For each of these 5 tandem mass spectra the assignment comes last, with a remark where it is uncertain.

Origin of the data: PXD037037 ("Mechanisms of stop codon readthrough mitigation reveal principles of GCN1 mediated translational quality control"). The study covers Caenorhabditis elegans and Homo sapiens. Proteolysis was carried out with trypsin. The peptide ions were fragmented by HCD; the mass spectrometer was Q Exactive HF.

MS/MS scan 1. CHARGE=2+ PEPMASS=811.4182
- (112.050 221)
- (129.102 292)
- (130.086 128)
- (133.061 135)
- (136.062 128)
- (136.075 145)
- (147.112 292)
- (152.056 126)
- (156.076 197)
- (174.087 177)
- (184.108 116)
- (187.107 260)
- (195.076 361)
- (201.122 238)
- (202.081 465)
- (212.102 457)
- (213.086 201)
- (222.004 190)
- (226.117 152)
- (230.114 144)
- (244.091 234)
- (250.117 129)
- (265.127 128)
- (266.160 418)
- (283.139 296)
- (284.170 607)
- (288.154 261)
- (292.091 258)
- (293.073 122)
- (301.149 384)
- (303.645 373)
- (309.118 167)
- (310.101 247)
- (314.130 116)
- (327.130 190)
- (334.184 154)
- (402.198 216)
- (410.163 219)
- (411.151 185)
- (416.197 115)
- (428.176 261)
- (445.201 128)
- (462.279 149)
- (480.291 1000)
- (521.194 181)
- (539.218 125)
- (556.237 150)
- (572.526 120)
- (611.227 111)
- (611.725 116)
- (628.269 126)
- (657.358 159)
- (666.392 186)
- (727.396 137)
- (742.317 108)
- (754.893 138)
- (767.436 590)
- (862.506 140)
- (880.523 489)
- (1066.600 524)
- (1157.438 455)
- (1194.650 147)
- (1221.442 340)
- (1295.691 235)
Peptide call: NPDTQWITK[Carboxymethyl]PVHK
Reliability: more likely than not
Annotated peaks: 129.102: y1-18; 130.086: y1-17; 147.112: y1; 184.108: a2; 195.076: b2-17; 212.102: b2; 213.086: internal PD; 230.114: internal TQ; 266.160: y2-18; 284.170: y2; 288.154: internal TK[Carboxymethyl]; 309.118: b3-18; 310.101: b3-17; 327.130: b3; 334.184: internal PVH; 410.163: b4-18; 411.151: b4-17; 428.176: b4; 462.279: y4-18; 480.291: y4; 556.237: b5; 628.269: internal PDTQW; 666.392: y5; 742.317: b6; 767.436: y6; 862.506: y7-18; 880.523: y7; 1066.600: y8; 1194.650: y9; 1295.691: y10

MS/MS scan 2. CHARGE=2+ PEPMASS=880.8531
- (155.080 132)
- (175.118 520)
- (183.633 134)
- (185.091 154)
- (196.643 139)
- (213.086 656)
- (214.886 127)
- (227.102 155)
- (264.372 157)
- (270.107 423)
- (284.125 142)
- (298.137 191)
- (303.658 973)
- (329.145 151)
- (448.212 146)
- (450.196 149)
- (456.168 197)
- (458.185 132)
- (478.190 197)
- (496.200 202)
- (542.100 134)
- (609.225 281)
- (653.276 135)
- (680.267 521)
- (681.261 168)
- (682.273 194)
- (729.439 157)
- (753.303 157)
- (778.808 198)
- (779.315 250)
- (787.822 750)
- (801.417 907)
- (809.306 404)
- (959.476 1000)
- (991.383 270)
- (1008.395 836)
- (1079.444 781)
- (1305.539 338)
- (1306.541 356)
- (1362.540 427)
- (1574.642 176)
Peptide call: not identified

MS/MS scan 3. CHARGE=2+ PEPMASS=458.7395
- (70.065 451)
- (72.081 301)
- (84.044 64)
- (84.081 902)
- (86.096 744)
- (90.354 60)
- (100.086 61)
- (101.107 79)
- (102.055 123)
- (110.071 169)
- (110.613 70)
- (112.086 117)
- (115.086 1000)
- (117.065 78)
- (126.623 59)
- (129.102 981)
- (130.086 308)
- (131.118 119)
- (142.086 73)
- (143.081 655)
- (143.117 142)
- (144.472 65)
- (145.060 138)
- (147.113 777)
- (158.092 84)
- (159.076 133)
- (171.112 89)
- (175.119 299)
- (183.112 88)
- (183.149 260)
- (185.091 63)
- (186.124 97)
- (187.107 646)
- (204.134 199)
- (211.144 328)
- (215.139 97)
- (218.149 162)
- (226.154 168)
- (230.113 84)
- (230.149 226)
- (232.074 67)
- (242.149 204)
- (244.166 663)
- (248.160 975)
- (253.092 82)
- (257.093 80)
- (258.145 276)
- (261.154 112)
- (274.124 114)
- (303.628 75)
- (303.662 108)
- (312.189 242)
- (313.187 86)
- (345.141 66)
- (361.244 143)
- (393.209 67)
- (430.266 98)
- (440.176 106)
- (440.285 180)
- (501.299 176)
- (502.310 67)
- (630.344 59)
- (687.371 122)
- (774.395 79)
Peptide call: AASGEAK[Carboxymethyl]PK
Reliability: more likely than not
Annotated peaks: 70.065: Imm-P; 84.044: Imm-E-18; 84.081: Imm-K-17; 101.107: Imm-K; 102.055: Imm-E; 115.086: a2; 129.102: y1-18; 130.086: y1-17; 143.081: b2; 147.113: y1; 226.154: y2-18; 230.113: b3; 244.166: y2; 345.141: internal ASGE; 430.266: y3; 501.299: y4; 630.344: y5; 687.371: y6; 774.395: y7

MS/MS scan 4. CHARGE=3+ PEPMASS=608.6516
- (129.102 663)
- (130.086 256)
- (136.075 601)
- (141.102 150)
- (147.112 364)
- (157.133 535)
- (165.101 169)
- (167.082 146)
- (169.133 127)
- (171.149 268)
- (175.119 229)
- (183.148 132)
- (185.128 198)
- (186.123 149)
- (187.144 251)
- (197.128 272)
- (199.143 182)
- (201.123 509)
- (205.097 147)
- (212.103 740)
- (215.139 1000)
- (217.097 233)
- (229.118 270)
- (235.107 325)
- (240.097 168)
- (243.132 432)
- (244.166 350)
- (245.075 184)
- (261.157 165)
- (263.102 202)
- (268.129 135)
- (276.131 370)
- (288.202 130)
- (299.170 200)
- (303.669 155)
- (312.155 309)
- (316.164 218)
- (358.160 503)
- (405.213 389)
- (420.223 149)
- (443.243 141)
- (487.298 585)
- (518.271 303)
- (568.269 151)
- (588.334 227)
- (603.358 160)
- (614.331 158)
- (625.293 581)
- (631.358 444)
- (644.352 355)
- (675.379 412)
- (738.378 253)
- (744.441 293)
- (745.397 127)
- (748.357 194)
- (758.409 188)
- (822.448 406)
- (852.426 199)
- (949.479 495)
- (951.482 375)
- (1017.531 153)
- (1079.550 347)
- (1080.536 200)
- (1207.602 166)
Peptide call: [Carbamidomethyl]-FKGQILMPNIGYGSNK
Reliability: about even
Alternative assignments: FK[Carbamidomethyl]GQILMPNIGYGSNK, less likely
These differ only in where the modification sits.
Protein's organism: Homo sapiens
Annotated peaks for the leading candidate: 129.102: y1-18; 130.086: y1-17; 136.075: Imm-Y; 147.112: y1; 205.097: b1; 261.157: y2; 276.131: y5-17^2; 299.170: internal GQI; 316.164: b2-17; 405.213: y4; 518.271: b4; 568.269: y5; 603.358: a5; 614.331: b5-17; 625.293: y6; 631.358: b5; 738.378: y7; 744.441: b6; 852.426: y8; 949.479: y9

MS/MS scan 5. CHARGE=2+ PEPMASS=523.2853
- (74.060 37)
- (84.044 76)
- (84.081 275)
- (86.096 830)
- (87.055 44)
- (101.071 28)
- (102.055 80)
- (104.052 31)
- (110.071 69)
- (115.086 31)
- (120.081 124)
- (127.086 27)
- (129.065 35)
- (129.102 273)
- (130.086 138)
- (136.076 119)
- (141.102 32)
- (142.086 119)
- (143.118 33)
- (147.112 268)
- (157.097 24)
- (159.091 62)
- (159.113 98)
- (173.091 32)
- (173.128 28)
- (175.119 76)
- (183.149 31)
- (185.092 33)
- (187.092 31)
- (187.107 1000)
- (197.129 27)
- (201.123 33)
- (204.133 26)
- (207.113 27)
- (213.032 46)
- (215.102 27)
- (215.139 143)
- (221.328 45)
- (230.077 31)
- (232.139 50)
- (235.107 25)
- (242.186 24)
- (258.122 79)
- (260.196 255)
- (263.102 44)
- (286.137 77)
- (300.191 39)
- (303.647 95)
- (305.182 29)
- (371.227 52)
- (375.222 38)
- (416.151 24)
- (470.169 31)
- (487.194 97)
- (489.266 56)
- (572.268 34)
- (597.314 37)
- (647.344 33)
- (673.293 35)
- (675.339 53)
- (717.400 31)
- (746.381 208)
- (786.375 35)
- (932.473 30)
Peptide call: LK[Carboxymethyl]AWNDIK
Reliability: more likely than not
Annotated peaks: 84.081: Imm-K-17; 86.096: Imm-L/I; 87.055: Imm-N; 129.102: y1-18; 130.086: y1-17; 147.112: y1; 159.091: Imm-W; 242.186: y2-18; 260.196: y2; 300.191: b2; 371.227: b3; 375.222: y3; 487.194: internal AWND; 489.266: y4; 675.339: y5; 746.381: y6; 786.375: b6; 932.473: y7